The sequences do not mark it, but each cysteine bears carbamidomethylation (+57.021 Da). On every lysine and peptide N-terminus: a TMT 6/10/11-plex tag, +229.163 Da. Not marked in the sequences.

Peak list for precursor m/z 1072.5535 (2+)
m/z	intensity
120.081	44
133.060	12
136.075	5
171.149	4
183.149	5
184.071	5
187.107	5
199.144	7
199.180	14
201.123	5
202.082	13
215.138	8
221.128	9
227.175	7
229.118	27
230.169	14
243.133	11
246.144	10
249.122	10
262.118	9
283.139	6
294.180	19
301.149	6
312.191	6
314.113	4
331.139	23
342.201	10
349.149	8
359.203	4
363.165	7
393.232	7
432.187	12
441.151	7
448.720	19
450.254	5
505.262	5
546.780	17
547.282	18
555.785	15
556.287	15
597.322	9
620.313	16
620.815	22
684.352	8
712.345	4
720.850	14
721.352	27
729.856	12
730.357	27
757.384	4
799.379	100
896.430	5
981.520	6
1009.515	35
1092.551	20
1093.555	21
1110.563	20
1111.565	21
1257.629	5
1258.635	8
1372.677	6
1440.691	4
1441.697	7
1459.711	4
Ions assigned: [(133.060, "y1"), (246.144, "y2"), (393.232, "b1"), (450.254, "b2"), (597.322, "b3"), (684.352, "b4"), (799.379, "b5"), (896.430, "b6"), (1009.515, "b7"), (1110.563, "b8"), (1257.629, "b9"), (229.118, "y2-NH3"), (342.201, "y3-NH3"), (1092.551, "b8-H2O"), (1440.691, "b11-H2O"), (981.520, "a7"), (283.139, "NSV-H2O internal"), (294.180, "PLT-H2O internal"), (301.149, "NSV internal"), (312.191, "PLT internal"), (331.139, "FNS-H2O internal"), (349.149, "FNS internal"), (363.165, "TFN internal"), (120.081, "immonium F"), (136.075, "immonium Y"), (230.169, "cleaved tag"), (1093.555, "b8-H2O iso1"), (1111.565, "b8 iso1"), (1258.635, "b9 iso1"), (1441.697, "b11-H2O iso1")]
Likeliest peptide: YGFSDPLTFNSVVELIN
ID confidence: 99%
Could also be: n/a
Molecular formula: C97[13C]4H151N20[15N]O30 | Cleavages seen: 11 of 16 | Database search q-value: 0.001 | Protein match: Phosphatidylinositol 3-kinase regulatory subunit alpha (Pik3r1, P26450) | Position in protein: 390-406 | Measured neutral mass: 2143.092 Da | Termini: one end was not made by the enzyme

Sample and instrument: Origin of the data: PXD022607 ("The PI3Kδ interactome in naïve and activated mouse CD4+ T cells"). The sample originates from Mus musculus. Conditions of this sample: material: CD4+ T cell blasts; extract: streptavidin affinity purification; mixed: p110δ-AviTag vs control pull-down, unstimulated vs TCR-stimulated. Digestion of the proteins employed trypsin. Instrument: Q Exactive Plus, HCD.